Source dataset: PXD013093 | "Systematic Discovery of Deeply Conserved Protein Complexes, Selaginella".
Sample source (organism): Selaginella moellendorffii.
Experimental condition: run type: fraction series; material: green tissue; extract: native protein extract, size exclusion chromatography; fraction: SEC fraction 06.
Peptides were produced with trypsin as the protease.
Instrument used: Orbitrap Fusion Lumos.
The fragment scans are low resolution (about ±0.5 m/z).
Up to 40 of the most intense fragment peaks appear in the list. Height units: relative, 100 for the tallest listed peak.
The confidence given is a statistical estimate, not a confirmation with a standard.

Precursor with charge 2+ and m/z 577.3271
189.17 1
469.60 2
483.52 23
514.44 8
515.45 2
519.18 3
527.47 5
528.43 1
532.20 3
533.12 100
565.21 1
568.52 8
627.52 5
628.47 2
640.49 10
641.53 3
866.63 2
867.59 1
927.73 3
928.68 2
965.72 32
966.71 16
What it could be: {"SPGTAILPEVVA": "90%"}
Molecular formula: C52H88N12O17; Calculated mass: 1152.6390 Da; Precursor mass error: +0.5 ppm; Share of listed intensity explained: 41%; Bond coverage: 4 of 11; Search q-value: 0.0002; Protein match: Uncharacterized protein (SELMODRAFT_437527, D8QMU0); Order taken from the database: S1-I6, P8-E9, V11-A12
Explained peaks: 189.17 y2, 514.44 y5, 515.45 y5 M+1, 527.47 b6, 528.43 b6 M+1, 568.52 prec-H2O^2+, 627.52 y6, 628.47 y6 M+1, 640.49 b7, 641.53 b7 M+1, 866.63 b9, 867.59 b9 M+1, 965.72 b10, 966.71 b10 M+1